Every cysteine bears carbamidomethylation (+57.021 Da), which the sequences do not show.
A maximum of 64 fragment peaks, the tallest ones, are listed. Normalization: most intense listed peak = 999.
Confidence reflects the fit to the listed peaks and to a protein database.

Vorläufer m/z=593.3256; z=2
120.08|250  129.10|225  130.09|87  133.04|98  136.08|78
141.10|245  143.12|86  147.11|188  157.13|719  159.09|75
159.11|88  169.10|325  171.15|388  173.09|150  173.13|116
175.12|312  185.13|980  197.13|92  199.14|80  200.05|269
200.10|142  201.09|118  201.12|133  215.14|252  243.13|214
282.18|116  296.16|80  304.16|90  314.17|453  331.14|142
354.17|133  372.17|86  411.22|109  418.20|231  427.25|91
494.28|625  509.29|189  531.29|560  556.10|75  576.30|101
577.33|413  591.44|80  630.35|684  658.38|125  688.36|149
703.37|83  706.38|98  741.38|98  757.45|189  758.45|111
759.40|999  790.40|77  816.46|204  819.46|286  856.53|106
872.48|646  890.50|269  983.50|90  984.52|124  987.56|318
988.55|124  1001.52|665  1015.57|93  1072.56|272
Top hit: LAELEVLNER (prob. 0.99)
PTMs: none
Chemical formula: C51H88N14O18
Mass error: -2.9 ppm
Share of listed intensity explained: 52%
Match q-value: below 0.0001
Residues whose order the peaks leave open: none
Fragment annotation: 175.12 [y1]; 304.16 [y2]; 418.20 [y3]; 531.29 [y4]; 630.35 [y5]; 759.40 [y6]; 872.48 [y7]; 1001.52 [y8]; 1072.56 [y9]; 185.13 [b2]; 314.17 [b3]; 427.25 [b4]; 741.38 [y6-H2O]; 983.50 [y8-H2O]; 296.16 [b3-H2O]; 157.13 [a2]; 173.09 [internal-AE-CO]; 201.09 [internal-AE]; 215.14 [internal-EL-CO]; 243.13 [internal-EL]; 354.17 [internal-ELE-H2O]; 372.17 [internal-ELE]

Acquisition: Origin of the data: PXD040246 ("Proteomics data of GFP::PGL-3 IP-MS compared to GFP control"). Taxon: Caenorhabditis elegans. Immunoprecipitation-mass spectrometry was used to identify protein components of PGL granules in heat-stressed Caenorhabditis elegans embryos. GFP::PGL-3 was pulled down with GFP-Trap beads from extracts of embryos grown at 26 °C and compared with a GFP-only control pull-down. Sample conditions: material: embryos; treatment: heat stress (26 °C); extract: GFP-Trap immunoprecipitation. Proteolysis was carried out with trypsin. The peptide ions were fragmented by HCD; the mass spectrometer was Orbitrap Exploris 480.